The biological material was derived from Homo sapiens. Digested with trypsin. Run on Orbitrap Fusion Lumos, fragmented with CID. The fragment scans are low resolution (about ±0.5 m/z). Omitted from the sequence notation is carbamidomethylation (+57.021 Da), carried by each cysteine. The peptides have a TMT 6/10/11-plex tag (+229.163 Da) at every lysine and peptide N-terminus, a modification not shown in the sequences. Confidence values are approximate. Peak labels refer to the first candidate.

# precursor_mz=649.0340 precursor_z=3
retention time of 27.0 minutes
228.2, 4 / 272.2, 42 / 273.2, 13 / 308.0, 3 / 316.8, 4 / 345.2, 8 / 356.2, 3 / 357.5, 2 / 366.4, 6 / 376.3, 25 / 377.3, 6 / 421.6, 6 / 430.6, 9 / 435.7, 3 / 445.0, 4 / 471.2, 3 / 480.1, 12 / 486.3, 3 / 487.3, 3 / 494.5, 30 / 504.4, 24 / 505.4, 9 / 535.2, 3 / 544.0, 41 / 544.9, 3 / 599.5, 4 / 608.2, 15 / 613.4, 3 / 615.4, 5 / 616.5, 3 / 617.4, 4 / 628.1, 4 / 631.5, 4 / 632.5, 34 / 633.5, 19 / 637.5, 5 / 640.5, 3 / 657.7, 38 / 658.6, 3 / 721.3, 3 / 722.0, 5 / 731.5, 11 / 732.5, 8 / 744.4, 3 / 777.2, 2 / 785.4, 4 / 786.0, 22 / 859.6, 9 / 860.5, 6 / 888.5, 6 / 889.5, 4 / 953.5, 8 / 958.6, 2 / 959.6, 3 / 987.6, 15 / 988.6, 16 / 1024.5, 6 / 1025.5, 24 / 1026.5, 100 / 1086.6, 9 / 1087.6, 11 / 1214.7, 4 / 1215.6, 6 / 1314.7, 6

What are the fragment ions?
  376.3 y_1 +K
  504.4 y_2 +Q
  632.5 y_3 +Q
  316.8 y_3(2+)
  731.5 y_4 +V
  366.4 y_4(2+)
  859.6 y_5 +Q
  430.6 y_5(2+)
  958.6 y_6 +V
  480.1 y_6(2+)
  272.2 b_3(2+) +QGQ
  744.4 b_5 +SN
  888.5 b_7 +SG
  445.0 b_7(2+)
  987.6 b_8 +V
  494.5 b_8(2+)
  1086.6 b_9 +V
  544.0 b_9(2+)
  1214.7 b_10 +Q
  608.2 b_10(2+)
  657.7 b_11(2+) +V
  615.4 y_3-NH3
  613.4 b_4-NH3
  377.3 y_1 M+1
  505.4 y_2 M+1
  860.5 y_5 M+1
  889.5 b_7 M+1

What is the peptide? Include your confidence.
1) QGQSNSGVVQVQQK, probability 99%

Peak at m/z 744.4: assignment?
The peak at m/z 744.4 is assigned to b_5, which represents the first 5 residues (QGQSN), charge 1+.

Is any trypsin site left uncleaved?
Zero missed sites.

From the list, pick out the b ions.
b3, b5, b7, b8, b9, b10 and b11.